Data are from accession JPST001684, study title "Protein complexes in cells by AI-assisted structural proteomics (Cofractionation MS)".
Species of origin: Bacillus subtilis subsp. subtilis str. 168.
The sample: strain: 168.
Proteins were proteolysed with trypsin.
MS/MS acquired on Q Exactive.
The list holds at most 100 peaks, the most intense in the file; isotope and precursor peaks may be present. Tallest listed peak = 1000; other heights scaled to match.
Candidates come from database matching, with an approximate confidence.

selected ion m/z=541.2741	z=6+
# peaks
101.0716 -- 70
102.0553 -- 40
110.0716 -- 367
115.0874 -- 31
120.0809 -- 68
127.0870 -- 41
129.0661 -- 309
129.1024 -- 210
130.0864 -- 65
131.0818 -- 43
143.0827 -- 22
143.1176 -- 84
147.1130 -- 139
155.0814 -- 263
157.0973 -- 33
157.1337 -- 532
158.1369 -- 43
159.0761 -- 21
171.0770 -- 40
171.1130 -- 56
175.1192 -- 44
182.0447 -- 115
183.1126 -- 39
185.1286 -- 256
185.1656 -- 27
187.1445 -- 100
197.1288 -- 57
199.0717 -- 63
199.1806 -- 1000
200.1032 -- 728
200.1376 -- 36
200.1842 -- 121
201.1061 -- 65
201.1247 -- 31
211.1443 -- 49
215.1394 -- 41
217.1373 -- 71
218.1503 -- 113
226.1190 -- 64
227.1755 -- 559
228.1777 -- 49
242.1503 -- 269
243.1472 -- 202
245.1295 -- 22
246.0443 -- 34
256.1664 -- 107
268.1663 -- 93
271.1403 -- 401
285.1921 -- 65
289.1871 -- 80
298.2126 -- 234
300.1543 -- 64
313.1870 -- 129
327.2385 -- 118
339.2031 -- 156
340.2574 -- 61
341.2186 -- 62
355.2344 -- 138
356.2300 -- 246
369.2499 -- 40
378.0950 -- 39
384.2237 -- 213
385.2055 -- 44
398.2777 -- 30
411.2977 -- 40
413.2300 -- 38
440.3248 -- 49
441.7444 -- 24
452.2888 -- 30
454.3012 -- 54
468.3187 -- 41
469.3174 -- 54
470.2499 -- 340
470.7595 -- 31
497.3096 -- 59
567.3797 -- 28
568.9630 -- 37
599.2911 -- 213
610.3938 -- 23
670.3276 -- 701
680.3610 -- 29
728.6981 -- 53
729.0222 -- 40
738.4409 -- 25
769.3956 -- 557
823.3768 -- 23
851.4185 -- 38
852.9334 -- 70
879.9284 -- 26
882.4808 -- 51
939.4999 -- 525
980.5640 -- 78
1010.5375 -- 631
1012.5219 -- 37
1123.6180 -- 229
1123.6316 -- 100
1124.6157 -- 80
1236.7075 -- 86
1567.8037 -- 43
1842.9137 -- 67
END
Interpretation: LIAIDM[+15.9949]DGTLLNDHHEVTEEVRDALHAAK
ID confidence: 0.90
Molecular formula: C138H224N40O48S; Mass error: -0.9 ppm; Intensity explained: 26%; Protein match: Putative phosphatase YxeH (yxeH, P54947); Protein positions: 4-32; Organism: Bacillus subtilis; Measured neutral mass: 3241.601 Da
Fragment annotation:
m/z 102.0553: imm(E)
m/z 110.0716: imm(H)
m/z 129.1024: y1-H2O
m/z 130.0864: y1-NH3
m/z 147.1130: y1
m/z 199.1806: a2
m/z 200.1376: y2-H2O
m/z 200.1842: a2 13C
m/z 201.1247: y2-NH3
m/z 218.1503: y2
m/z 227.1755: b2
m/z 228.1777: b2 13C
m/z 289.1871: y3
m/z 298.2126: b3
m/z 300.1543: int AID
m/z 341.2186: int LLN
m/z 378.0950: int DM[+15.9949]D
m/z 411.2977: b4
m/z 568.9630: y15+++
m/z 728.6981: y19+++
m/z 852.9334: y15++
m/z 980.5640: y9
m/z 1567.8037: y14